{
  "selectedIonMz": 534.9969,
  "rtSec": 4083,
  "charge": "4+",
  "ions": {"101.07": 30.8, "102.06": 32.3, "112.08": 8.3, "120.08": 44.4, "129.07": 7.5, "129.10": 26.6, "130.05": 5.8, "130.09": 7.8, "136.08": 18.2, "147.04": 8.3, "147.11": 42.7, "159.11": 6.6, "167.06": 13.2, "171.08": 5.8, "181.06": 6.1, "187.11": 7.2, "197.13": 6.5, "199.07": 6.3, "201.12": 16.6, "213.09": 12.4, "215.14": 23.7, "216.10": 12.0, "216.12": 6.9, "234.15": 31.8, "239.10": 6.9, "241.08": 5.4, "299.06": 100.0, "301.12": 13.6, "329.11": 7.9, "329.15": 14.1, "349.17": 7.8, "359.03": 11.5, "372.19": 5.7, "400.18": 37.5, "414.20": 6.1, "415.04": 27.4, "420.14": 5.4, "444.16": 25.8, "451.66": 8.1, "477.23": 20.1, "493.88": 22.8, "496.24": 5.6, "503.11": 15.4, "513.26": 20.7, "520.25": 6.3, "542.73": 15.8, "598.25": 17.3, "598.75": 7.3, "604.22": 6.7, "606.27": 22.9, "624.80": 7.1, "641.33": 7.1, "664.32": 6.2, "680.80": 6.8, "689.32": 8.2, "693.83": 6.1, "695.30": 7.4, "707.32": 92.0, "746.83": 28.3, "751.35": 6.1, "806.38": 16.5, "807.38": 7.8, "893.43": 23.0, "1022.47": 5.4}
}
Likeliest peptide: VDNALQSGN[Deamidated]SQESVTEQDSK
P(correct): 0.65
Other possibilities: VDNALQSGNSQ[Deamidated]ESVTEQDSK - 0.25
Observed mass: 2135.958 Da
Labelled peaks, assuming the first: 147.11 y1 | 234.15 y2 | 349.17 y3 | 477.23 y4 | 606.27 y5 | 707.32 y6 | 806.38 y7 | 893.43 y8 | 1022.47 y9 | 329.15 b3 | 400.18 b4 | 513.26 b5 | 641.33 b6 | 129.10 y1-H2O | 130.09 y1-NH3 | 689.32 y6-H2O | 496.24 b5-NH3 | 187.11 a2 | 372.19 a4 | 301.12 int. DNA | 414.20 int. DNAL | 101.07 imm Q | 102.06 imm E

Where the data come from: Sample source (organism): Homo sapiens. Sample conditions: material: colorectal tissue, microdissected cells (FFPE); clinical group: adenoma. Proteolysis: trypsin. Peptides were fragmented with HCD.